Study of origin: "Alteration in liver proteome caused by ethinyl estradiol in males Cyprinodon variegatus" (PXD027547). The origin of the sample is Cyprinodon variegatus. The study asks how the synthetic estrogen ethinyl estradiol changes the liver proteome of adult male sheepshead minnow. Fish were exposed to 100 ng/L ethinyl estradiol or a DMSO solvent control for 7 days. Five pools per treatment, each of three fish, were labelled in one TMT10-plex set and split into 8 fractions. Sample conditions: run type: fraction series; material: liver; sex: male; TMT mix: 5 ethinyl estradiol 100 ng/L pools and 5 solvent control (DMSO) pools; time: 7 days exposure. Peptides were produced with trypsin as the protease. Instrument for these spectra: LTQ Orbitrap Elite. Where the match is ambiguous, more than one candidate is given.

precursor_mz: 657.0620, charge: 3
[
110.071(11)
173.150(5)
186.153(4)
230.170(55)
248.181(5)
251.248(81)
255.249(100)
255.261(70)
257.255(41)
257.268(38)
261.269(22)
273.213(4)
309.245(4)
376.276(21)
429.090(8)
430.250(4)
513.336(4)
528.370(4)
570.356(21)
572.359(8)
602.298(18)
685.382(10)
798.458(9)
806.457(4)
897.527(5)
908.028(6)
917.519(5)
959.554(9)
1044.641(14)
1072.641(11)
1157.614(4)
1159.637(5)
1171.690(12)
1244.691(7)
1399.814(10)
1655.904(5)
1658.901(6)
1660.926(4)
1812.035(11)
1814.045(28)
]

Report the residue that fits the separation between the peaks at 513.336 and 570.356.
gap=57.020; residue=glycine (G); residue mass=57.021

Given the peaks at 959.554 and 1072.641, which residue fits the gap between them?
Taking the difference yields 113.087, in agreement with leucine or isoleucine (L/I), residue mass 113.084.

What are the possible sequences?
(+229.16)-AEGDK(+229.16)LVIDGHK(+229.16) (confident)

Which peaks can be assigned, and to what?
376.276 y1; 513.336 y2; 570.356 y3; 685.382 y4; 798.458 y5; 897.527 y6; 430.250 b2; 602.298 b4; 959.554 b5; 1072.641 b6; 1399.814 b9; 273.213 a1; 1044.641 a6; 110.071 immonium H; 230.170 tag ion

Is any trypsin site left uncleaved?
1 skipped, after K5.

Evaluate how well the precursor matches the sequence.
With a calculated m/z of 657.0610, the error comes to +1.5 ppm.

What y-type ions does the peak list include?
y1, y2, y3, y4, y5 and y6.

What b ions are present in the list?
b2, b4, b5, b6 and b9.